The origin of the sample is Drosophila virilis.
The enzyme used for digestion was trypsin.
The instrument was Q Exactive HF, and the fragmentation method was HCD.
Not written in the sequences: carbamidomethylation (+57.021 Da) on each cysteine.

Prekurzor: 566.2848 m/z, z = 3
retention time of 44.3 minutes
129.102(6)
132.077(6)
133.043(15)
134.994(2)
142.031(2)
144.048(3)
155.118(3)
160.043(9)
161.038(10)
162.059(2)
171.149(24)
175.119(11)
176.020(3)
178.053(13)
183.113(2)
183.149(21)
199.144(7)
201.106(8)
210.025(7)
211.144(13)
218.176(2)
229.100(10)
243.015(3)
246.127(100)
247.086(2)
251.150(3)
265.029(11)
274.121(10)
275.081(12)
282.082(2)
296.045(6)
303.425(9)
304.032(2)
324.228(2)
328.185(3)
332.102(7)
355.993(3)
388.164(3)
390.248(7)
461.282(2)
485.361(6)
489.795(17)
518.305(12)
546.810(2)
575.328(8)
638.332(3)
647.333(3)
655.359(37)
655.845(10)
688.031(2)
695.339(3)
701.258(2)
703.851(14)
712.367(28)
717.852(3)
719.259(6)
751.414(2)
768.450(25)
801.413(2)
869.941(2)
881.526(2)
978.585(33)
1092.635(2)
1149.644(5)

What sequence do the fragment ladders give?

Precursor m/z 566.2848, charge 3+, neutral mass 1695.833 Da.

In the y series, reading runs from the C-terminus and begins at water plus a proton (19.018):
y1 175.119: +156.101 = R
y3 390.248: +215.129 = a gap (could be K + S, in either order)
y4 518.305: +128.057 = Q
y5 655.359: +137.054 = H
y6 768.450: +113.091 = L/I
y7 881.526: +113.076 = L/I
y8 978.585: +97.059 = P
y9 1092.635: +114.050 = N
y10 1149.644: +57.009 = G
Intact peptide (MH+) less the final y ion: 547.20 = residues left unassigned

b ladder (N-terminus first), start = proton (1.007):
b2 274.121: +273.114 = a gap (could be C(+57.02) + L/I, or S + W, in either order)
b3 388.164: +114.043 = N
b(n) 719.259: +331.095 = residues left unassigned

Across the two ladders, b 388.164 to the complement of y 1149.644: 160.04 = C(+57.02)

Sequence with mass gaps: [273.114]NCGNPLLHQ[215.129]R. L stands for leucine or isoleucine, which have the same mass.

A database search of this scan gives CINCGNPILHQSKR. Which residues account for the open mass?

273.114 = C(cam)I (calculated 273.115)
215.129 = SK (calculated 215.127)
The peptide's calculated mass is 1695.830 Da.

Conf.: 99%
Matched peaks: 133.043 is a1, 175.119 is y1, 183.149 is internal PI-CO, 211.144 is internal PI, 246.127 is a2, 247.086 is internal NC-CO, 251.150 is internal LH, 274.121 is b2, 275.081 is internal NC, 324.228 is internal PIL, 328.185 is y5++, 332.102 is internal NCG, 388.164 is b3, 390.248 is y3, 489.795 is y8++, 518.305 is y4, 546.810 is y9++, 575.328 is y10++, 638.332 is y5-NH3, 655.359 is y5, 701.258 is b6-H2O, 703.851 is y12-NH3++, 712.367 is y12++, 719.259 is b6, 751.414 is y6-NH3, 768.450 is y6, 881.526 is y7, 978.585 is y8, 1092.635 is y9, 1149.644 is y10